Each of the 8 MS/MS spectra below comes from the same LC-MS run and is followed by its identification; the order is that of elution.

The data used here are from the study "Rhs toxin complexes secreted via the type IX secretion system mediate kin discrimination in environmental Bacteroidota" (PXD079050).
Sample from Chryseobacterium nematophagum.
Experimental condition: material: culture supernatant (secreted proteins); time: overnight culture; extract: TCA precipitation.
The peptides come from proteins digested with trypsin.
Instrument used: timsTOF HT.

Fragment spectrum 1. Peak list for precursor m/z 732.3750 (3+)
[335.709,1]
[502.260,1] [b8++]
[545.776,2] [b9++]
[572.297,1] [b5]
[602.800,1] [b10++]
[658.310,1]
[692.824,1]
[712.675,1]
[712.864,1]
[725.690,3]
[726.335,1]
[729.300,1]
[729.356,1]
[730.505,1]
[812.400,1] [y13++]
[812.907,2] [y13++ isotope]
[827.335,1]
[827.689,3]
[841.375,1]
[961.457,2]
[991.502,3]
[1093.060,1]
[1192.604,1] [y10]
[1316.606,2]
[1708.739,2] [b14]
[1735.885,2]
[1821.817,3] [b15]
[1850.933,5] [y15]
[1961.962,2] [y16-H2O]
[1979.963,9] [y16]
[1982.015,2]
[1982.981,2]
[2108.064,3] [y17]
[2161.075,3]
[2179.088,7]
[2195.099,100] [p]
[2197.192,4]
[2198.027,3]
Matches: {"SKENIFFHSNNC[+57.0215]TEIVKK": 0.99}
Formula: C96H151N27O30S
Cleavages seen: 9 of 17
Species: Chryseobacterium nematophagum
Measured neutral mass: 2194.103 Da
Order not shown by the fragments: N4-I5, F6-H8, N11-E14, V16-K18

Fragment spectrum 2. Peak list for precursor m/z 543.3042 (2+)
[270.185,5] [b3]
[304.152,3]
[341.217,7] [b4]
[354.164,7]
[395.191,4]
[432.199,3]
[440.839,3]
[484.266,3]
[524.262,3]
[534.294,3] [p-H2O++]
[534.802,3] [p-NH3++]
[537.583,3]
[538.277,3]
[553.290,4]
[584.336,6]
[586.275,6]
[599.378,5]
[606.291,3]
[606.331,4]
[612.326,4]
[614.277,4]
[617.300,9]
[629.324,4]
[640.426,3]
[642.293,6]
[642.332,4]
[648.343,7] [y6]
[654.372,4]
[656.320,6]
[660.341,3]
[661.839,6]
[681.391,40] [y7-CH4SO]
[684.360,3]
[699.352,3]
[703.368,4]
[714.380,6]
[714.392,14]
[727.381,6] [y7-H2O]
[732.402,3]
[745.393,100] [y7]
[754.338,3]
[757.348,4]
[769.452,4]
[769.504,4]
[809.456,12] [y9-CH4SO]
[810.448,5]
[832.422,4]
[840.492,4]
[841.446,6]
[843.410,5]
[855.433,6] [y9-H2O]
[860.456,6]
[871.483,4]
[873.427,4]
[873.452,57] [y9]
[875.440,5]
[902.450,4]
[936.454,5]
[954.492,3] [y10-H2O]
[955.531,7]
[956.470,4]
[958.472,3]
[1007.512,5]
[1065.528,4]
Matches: {"LVGAPPM[+15.9949]SLGK": 0.90}
Formula: C48H84N12O14S
Cleavages seen: 4 of 10
Measured neutral mass: 1084.594 Da
Order not shown by the fragments: L1-V2, P6-K11

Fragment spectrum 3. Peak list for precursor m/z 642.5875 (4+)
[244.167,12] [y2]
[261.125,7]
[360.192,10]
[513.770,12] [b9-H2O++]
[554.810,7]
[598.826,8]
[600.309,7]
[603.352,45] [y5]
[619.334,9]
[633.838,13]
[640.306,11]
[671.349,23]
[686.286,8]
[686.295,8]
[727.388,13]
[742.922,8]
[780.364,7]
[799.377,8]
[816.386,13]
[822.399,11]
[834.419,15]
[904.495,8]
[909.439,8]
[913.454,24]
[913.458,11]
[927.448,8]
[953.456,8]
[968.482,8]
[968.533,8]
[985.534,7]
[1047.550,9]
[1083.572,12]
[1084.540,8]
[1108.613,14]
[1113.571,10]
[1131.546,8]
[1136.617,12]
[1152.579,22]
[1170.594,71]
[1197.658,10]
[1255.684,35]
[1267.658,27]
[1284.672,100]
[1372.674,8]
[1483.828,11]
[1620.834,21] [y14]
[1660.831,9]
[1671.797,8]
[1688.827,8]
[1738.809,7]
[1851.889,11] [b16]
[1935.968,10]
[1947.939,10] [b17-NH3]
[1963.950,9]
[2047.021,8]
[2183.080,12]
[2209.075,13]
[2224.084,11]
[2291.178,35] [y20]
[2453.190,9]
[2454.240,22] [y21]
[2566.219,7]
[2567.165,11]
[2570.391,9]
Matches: {"IYADKNNKPAEYSKDNIPYVPK": 0.90}
Formula: C117H179N29O36
Cleavages seen: 6 of 21
Measured neutral mass: 2566.321 Da
Order not shown by the fragments: A3-K8, P9-N16, P18-V20, P21-K22

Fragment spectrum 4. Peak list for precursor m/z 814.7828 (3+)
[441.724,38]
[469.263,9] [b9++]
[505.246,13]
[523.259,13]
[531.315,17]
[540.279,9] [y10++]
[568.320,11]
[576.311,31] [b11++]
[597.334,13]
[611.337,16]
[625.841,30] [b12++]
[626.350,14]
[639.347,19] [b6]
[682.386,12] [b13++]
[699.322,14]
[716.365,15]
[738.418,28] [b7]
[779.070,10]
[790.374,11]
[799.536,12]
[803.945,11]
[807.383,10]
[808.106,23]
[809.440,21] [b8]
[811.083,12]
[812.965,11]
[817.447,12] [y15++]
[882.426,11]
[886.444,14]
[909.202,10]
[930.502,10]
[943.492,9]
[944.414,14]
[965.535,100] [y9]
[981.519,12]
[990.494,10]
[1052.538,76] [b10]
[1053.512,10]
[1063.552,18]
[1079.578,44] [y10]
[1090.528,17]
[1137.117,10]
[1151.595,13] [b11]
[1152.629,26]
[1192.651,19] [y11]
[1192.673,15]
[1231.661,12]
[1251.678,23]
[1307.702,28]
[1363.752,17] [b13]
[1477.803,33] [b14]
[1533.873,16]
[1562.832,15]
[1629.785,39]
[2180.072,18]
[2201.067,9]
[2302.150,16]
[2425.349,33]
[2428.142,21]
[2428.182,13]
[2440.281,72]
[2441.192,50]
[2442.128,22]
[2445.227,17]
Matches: {"GIPKENVAQDVVLNPTTVYGISK": 0.90}
Formula: C109H180N28O35
Cleavages seen: 9 of 22
Measured neutral mass: 2441.327 Da
Order not shown by the fragments: G1-N6, P15-K23

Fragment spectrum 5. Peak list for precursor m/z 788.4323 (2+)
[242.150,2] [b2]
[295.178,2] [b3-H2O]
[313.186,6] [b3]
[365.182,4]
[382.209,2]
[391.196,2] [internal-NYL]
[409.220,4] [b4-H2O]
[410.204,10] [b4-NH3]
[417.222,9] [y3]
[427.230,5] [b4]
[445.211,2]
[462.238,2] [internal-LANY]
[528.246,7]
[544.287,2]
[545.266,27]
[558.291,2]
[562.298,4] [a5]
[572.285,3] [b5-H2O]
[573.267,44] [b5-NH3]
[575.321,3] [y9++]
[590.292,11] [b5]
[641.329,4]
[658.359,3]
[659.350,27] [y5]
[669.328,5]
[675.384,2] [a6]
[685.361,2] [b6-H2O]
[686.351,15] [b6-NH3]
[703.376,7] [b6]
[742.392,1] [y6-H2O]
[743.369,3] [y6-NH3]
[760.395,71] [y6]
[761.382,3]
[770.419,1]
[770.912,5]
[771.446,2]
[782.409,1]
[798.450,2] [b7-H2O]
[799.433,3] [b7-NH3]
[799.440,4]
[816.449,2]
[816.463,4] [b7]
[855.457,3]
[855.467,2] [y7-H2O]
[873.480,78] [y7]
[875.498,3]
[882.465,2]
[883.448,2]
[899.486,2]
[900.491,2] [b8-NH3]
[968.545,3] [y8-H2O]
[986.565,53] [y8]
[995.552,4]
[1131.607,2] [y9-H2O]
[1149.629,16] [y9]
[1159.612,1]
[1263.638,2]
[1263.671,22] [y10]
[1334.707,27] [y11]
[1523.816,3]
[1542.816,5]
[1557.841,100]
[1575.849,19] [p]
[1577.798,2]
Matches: {"QLANYLLTLEQNR": 0.99}
Formula: C69H114N20O22
Cleavages seen: 8 of 12
Measured neutral mass: 1574.850 Da
Order not shown by the fragments: Q1-L2, L9-E10, Q11-R13

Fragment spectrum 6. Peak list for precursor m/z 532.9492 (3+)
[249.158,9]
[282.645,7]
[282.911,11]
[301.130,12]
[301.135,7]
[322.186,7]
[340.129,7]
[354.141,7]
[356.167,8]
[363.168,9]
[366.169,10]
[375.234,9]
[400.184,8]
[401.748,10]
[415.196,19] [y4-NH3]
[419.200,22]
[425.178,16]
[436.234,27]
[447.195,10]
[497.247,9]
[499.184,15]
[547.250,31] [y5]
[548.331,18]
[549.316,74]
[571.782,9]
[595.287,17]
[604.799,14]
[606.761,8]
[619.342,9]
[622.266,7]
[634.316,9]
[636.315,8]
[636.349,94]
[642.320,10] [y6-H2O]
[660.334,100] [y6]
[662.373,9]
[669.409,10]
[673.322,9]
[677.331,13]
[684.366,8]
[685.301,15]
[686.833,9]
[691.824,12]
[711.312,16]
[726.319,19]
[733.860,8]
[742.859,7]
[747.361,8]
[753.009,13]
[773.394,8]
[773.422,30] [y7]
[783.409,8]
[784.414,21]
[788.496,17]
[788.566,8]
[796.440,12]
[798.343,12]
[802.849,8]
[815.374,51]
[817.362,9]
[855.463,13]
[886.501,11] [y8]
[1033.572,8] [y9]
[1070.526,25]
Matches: {"FGYPVFIILDNNGK": 0.90}
Formula: C77H113N17O20
Cleavages seen: 5 of 13
Measured neutral mass: 1595.826 Da
Order not shown by the fragments: F1-V5, D10-K14
Apparently also in the isolation window: NLYHSEAFSINFR (3+), giving y2 322.186; y3 436.234; y4 549.316; y5 636.349; b7 815.374; y9 1070.526

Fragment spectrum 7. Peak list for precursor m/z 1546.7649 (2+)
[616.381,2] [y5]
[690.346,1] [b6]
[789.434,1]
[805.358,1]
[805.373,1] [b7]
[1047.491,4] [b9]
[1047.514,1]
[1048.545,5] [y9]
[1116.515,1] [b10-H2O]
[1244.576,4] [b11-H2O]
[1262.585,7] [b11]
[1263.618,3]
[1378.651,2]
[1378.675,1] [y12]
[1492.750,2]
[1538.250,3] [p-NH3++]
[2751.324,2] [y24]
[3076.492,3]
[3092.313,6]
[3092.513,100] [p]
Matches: {"VIEFNSDLESQPELLNTDPYGDGWIIK": 0.90}
Formula: C140H210N32O47
Cleavages seen: 8 of 26
Species: Chryseobacterium nematophagum
Measured neutral mass: 3091.515 Da
Order not shown by the fragments: V1-E3, F4-S6, L8-E9, S10-Q11, P12-L15, N16-D18, P19-D22, G23-K27

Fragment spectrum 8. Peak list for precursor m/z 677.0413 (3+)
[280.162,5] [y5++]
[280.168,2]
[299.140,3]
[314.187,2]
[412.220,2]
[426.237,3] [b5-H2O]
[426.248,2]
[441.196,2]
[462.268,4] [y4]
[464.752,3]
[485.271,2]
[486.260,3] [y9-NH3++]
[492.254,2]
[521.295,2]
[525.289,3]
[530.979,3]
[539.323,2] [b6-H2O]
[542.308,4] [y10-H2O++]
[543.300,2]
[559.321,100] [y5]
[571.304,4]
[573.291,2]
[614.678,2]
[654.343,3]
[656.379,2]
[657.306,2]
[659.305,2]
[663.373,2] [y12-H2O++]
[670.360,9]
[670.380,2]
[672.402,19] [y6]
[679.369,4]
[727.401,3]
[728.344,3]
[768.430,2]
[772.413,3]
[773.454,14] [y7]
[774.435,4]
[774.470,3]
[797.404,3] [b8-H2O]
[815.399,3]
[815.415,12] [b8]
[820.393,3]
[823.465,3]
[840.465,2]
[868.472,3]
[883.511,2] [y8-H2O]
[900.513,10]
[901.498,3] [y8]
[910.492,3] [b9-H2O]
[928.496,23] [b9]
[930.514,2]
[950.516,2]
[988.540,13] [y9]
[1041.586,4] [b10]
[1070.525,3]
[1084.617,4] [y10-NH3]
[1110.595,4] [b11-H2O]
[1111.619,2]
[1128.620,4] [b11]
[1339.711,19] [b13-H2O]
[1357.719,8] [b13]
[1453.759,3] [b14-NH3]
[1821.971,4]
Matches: {"IGVSSIEELLSQTIPSSIR": 0.90}
Formula: C88H153N23O31
Cleavages seen: 8 of 18
Species: Chryseobacterium nematophagum
Measured neutral mass: 2028.102 Da
Order not shown by the fragments: I1-E8, S16-R19